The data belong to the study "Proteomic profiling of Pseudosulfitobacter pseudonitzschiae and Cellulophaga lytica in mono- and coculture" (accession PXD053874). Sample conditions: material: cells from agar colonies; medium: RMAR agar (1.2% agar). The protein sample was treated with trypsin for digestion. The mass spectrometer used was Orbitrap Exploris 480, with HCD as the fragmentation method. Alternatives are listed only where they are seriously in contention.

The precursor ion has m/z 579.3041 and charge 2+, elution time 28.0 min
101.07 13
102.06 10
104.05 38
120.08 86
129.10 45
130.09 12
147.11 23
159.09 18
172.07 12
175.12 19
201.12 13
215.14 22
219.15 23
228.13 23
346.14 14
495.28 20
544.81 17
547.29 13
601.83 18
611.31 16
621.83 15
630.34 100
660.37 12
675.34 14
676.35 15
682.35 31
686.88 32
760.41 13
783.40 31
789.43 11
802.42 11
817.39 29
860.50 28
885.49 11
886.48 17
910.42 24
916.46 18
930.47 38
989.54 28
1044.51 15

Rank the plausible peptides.
INFTASTTFR - very high

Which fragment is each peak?
y1+ = 175.12; y5+ = 611.31; y6+ = 682.35; y7+ = 783.40; y8+ = 930.47; y9+ = 1044.51; b2+ = 228.13; b5+ = 547.29; immonium F = 120.08

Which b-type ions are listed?
b2 and b5.